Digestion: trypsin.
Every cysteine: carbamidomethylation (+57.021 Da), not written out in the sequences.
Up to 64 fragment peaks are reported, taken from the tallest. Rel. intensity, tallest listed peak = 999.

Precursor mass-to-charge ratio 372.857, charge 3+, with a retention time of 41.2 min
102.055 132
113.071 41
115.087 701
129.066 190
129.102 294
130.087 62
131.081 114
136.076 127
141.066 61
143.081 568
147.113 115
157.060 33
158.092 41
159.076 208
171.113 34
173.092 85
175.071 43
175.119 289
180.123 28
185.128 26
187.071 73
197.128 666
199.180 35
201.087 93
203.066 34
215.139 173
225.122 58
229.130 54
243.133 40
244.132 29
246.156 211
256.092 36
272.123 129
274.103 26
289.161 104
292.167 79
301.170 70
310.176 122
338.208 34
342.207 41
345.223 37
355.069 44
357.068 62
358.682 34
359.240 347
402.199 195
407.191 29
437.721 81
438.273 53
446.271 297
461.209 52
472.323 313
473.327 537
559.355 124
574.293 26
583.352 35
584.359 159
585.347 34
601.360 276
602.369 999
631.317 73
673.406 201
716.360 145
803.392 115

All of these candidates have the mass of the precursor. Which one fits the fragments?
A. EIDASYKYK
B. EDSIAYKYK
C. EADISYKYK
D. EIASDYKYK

EIASDYKYK, labeled D. Series b and y, matched ions: 6 for A, 4 for B, 5 for C and 10 for D.

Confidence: very high
Peak annotations: [(102.055, "a1"), (129.102, "y1-H2O"), (130.087, "y1-NH3"), (136.076, "Y immonium"), (147.113, "y1"), (215.139, "a2"), (225.122, "b2-H2O"), (243.133, "b2"), (292.167, "y2-H2O"), (301.170, "y4²⁺"), (310.176, "y2"), (358.682, "y5²⁺"), (402.199, "y6²⁺"), (437.721, "y7²⁺"), (438.273, "y3"), (716.360, "y5"), (803.392, "y6")]